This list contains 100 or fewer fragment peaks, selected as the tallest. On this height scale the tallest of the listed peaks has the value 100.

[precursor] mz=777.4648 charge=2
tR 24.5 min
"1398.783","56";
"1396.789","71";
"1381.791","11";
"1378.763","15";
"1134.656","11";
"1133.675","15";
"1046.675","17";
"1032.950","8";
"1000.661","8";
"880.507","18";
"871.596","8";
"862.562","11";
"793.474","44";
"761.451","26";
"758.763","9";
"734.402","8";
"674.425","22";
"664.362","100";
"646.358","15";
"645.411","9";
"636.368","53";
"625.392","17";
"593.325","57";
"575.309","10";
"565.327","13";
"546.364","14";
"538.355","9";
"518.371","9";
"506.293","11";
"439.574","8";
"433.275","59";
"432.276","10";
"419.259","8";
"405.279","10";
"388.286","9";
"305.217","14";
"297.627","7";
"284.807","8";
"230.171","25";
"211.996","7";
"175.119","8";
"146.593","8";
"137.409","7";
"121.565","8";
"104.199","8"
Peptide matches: {"(tmtpro)-QIQSPASSK(tmtpro)": 0.99}
Mods: a TMTpro tag on the N-terminus and a TMTpro tag on K9; Calculated monoisotopic mass: 1552.9070 Da; Mass error: +5.2 ppm; Bonds covered: 6 of 8; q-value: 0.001; Protein match: Microtubule-actin cross-linking factor 1, isoforms 1/2/3/4 (Macf1, Q9QXZ0); Order taken from the database: P5-A6, S8-K9
Peak labels: [(433.275, "b1"), (793.474, "y5"), (761.451, "b4"), (674.425, "b3"), (880.507, "y6"), (625.392, "y3"), (305.217, "intact tag"), (546.364, "b2"), (405.279, "a1"), (518.371, "a2"), (538.355, "y2")]

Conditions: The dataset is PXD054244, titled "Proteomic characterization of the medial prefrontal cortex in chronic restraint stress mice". In terms of species, the sample is from Mus musculus. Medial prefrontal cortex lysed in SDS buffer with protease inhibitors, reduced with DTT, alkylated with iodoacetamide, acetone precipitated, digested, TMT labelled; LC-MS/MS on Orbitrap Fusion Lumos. The protease here was trypsin. The instrument in this experiment was Orbitrap Fusion Lumos.